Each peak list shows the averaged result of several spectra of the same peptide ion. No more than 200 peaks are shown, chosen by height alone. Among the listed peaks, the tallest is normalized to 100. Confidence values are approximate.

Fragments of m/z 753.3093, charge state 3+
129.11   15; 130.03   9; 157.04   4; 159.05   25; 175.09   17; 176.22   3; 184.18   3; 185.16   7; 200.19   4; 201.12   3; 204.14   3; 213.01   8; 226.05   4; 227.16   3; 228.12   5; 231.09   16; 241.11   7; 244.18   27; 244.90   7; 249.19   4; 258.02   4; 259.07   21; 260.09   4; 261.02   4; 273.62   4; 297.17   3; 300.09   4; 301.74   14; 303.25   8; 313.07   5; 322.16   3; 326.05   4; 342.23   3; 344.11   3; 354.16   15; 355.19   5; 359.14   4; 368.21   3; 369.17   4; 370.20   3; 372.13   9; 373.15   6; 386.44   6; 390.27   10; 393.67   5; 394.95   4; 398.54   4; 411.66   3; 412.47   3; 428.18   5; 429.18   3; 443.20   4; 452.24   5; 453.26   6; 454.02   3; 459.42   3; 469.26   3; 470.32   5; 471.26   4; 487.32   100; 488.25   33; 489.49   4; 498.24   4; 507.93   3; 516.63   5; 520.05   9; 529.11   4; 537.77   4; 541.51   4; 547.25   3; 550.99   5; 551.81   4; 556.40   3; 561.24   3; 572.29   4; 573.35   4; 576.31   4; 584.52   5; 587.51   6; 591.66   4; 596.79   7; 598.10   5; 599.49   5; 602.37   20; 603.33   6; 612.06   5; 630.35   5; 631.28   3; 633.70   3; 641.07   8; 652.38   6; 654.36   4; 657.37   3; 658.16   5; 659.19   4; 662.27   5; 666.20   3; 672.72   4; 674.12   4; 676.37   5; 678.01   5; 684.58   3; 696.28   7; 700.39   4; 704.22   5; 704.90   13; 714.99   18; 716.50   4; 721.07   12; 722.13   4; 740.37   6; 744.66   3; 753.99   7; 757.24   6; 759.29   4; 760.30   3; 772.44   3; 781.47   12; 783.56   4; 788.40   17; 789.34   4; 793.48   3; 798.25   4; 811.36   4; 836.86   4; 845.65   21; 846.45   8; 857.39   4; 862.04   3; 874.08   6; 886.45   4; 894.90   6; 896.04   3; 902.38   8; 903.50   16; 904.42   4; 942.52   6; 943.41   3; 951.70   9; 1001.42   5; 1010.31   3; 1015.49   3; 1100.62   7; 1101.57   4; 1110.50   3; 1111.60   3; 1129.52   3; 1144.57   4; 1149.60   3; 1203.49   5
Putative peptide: EELVKDDDS[Phospho]DEDWDPSKR
Confidence in the match: almost certain, 99%
Molecular formula: C90H137N24O42P; Monoisotopic mass: 2256.9060 Da; Share of listed intensity explained: 42%; Bond coverage: 9 of 17
Peaks accounted for: y1 = 175.09, y2 = 303.25, y3 = 390.27, y4 = 487.32, y4++ = 244.18, y5 = 602.37, y5++ = 301.74, y6 = 788.40, y7 = 903.50, b2 = 259.07, b3 = 372.13, y13-H3PO4++ = 781.47, y14-H3PO4++ = 845.65, y16-H3PO4++ = 951.70, b3-H2O = 354.16, a2 = 231.09, parent-H3PO4+++ = 721.07, W immonium = 159.05, b3-H2O isotope = 355.19, y4 isotope = 488.25, y5 isotope = 603.33, y6 isotope = 789.34, y7 isotope = 904.42

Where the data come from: The biological material was derived from Zea mays. The fragmentation method was HCD. Fragment m/z values are accurate only to about 0.5.